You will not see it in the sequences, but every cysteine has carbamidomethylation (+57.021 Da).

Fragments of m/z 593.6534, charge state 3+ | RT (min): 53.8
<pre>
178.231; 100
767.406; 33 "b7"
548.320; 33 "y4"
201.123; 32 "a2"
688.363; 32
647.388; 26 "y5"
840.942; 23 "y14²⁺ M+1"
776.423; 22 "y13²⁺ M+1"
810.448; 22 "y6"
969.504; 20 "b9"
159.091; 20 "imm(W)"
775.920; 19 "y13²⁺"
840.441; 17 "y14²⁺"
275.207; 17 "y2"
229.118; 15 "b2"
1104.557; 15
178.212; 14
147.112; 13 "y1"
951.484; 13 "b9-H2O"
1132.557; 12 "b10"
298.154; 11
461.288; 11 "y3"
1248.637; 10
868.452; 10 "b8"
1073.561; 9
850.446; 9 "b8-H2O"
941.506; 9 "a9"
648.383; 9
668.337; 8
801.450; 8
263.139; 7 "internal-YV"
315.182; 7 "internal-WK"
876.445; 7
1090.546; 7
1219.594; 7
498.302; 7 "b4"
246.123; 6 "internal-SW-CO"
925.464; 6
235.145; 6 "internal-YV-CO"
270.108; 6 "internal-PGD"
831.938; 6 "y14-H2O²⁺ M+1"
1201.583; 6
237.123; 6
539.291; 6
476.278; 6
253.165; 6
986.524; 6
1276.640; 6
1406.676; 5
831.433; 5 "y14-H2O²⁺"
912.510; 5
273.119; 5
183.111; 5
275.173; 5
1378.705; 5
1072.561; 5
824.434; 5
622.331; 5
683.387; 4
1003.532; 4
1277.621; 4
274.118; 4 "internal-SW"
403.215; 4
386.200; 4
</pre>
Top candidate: VELRPGDTTYVSWKK
Est. probability: 99%
Molecular formula: C81H127N21O24
Calculated mass: 1777.9363 Da
Bond coverage: 11 of 14
Measured neutral mass: 1777.938 Da
Order not shown by the fragments: L3-R4, P5-D7

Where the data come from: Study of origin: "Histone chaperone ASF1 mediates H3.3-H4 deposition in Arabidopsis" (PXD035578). The sample derives from Arabidopsis thaliana. Experimental condition: strain: Col-0; method: IP-MS, 140 min gradient, Orbitrap. For digestion, trypsin was used. MS2 fragmentation method: HCD.